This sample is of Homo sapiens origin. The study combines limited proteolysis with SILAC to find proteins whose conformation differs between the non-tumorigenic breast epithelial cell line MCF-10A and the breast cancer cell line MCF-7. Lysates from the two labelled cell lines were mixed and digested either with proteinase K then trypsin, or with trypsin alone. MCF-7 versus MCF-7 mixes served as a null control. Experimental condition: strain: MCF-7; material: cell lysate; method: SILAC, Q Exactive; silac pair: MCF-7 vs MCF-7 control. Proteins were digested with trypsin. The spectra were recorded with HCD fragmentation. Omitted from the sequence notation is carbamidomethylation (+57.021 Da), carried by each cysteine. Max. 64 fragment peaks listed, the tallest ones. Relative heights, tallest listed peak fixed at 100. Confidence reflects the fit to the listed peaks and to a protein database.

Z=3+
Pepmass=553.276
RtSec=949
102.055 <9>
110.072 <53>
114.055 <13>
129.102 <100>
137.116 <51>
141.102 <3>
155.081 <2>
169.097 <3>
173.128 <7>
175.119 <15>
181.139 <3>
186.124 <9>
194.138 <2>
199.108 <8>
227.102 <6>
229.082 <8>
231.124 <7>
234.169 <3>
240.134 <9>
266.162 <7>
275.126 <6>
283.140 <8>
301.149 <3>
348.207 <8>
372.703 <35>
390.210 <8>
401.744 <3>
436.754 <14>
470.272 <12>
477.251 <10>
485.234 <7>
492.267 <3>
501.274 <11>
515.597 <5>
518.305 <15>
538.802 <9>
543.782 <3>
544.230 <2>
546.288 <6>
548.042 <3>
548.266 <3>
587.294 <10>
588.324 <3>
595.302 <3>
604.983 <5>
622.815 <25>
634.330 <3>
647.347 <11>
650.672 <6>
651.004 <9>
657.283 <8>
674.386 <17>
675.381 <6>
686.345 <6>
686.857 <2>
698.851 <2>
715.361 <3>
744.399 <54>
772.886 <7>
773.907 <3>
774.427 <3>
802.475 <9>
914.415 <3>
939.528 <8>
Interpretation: [Acetyl]-ADGKAGDEKPEKSQR - firm, 99%
Explained intensity: 40%
From protein: PEST proteolytic signal-containing nuclear protein (PCNP, Q8WW12)
Neutral mass: 1656.806 Da
Fragment matches: 744.399 -> y6; 372.703 -> y6 2+; 622.815 -> y11 2+; 518.305 -> y4; 175.119 -> y1; 436.754 -> y7 2+; 114.055 -> b1; 501.274 -> y8 2+; 647.347 -> y5; 477.251 -> y13 3+; 587.294 -> y10 2+; 102.055 -> immonium E; 229.082 -> b2; 657.283 -> b7; 390.210 -> y3; 772.886 -> y14 2+; 485.234 -> b5; 515.597 -> y14 3+; 492.267 -> y8-H2O 2+; 914.415 -> b9; 301.149 -> DGK internal; 686.857 -> y12 2+